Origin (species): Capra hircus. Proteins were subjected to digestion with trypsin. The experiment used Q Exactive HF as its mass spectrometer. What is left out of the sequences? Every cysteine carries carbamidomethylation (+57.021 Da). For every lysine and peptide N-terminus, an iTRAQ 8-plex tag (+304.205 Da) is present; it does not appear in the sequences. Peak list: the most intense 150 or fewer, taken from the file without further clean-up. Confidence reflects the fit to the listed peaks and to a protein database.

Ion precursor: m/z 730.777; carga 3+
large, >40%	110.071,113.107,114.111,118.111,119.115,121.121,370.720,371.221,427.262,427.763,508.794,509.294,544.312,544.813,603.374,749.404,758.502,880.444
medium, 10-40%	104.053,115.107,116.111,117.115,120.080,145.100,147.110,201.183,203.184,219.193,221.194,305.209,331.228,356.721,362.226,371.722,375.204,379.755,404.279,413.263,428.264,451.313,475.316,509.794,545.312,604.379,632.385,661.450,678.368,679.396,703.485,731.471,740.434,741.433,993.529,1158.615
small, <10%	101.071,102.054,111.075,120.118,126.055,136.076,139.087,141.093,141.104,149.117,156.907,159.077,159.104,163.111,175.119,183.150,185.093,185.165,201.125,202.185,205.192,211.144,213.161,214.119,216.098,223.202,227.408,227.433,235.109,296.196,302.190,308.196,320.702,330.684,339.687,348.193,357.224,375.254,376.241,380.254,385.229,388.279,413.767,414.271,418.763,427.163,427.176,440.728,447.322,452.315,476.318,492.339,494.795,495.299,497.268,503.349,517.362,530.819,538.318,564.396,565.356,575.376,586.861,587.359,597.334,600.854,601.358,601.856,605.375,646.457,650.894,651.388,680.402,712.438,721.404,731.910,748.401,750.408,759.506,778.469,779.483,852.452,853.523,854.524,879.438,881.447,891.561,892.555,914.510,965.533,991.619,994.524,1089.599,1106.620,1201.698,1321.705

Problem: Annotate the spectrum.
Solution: 370.720 -> b4(2+), 110.071 -> imm(H), 603.374 -> b3, 544.813 -> b7(2+)+i, 118.111 -> reporter ion, 427.262 -> b5(2+), 371.221 -> b4(2+)+i, 544.312 -> b7(2+), 114.111 -> reporter ion, 119.115 -> reporter ion, 508.794 -> b6(2+), 113.107 -> reporter ion, 121.121 -> reporter ion, 427.763 -> b5(2+)+i, 509.294 -> b6(2+)+i, 451.313 -> y1, 604.379 -> b3+i, 115.107 -> reporter ion, 740.434 -> b4, 545.312 -> b7(2+)+2i, 116.111 -> reporter ion, 117.115 -> reporter ion, 305.209 -> cleaved tag, 475.316 -> b2, 741.433 -> b4+i, 679.396 -> y3, 371.722 -> b4(2+)+2i, 509.794 -> b6(2+)+2i, 428.264 -> b5(2+)+2i, 565.356 -> y2, 601.358 -> b8(2+)+i, 680.402 -> y3+i, 778.469 -> y4, 136.076 -> imm(Y), 600.854 -> b8(2+), 111.075 -> imm(H)+i, 575.376 -> a3, 853.523 -> b5, 447.322 -> a2, 101.071 -> imm(Q), 712.438 -> a4, 891.561 -> y5, 348.193 -> internal LYA, 452.315 -> y1+i, 476.318 -> b2+i, 601.856 -> b8(2+)+2i, 120.118 -> reporter ion, 854.524 -> b5+i

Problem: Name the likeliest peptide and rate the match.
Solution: GLQHLYALVLVNNK
Match probability: 99%
Further peaks fit a co-eluting peptide: ASTNAMLISAGLPPLK (3+), giving 564.396 -> y2, 661.450 -> y3, 678.368 -> b4, 749.404 -> b5, 758.502 -> y4, 880.444 -> b6, 993.529 -> b7, 1106.620 -> b8, 1321.705 -> b11